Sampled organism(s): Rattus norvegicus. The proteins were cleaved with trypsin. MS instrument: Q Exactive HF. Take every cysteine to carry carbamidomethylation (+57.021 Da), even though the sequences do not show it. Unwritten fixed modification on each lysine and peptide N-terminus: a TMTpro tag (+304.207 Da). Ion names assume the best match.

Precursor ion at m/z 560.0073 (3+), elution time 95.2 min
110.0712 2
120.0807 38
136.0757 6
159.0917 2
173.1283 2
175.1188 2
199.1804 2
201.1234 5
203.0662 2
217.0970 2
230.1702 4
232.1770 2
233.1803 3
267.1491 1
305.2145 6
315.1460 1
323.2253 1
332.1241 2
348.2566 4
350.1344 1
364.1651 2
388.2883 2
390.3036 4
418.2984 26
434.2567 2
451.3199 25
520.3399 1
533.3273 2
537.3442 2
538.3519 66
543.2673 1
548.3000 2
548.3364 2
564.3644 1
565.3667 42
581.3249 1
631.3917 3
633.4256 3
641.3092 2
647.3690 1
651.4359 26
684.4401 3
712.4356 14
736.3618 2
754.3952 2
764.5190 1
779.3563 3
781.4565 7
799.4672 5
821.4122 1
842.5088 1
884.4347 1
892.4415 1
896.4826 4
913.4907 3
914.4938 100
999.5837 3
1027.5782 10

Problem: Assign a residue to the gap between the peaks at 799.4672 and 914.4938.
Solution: Subtraction gives 115.0266, which matches the residue mass of aspartate (D) (115.0269).

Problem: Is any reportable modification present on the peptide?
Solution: The answer is no.

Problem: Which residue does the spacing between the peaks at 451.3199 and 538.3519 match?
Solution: Observed difference: 87.0320. Matching residue: serine (S). Residue mass: 87.0320.

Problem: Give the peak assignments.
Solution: 451.3199 -> y1, 538.3519 -> y2, 651.4359 -> y3, 764.5190 -> y4, 418.2984 -> b1, 565.3667 -> b2, 712.4356 -> b3, 799.4672 -> b4, 914.4938 -> b5, 1027.5782 -> b6, 520.3399 -> y2-18, 633.4256 -> y3-18, 781.4565 -> b4-18, 896.4826 -> b5-18, 390.3036 -> a1, 684.4401 -> a3, 999.5837 -> a6, 173.1283 -> internal LS-28, 201.1234 -> internal LS, 203.0662 -> internal SD, 332.1241 -> internal FSD-18, 350.1344 -> internal FSD, 120.0807 -> Imm-F, 305.2145 -> intact tag

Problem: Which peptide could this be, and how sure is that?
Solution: IFFSDILSK (very strong)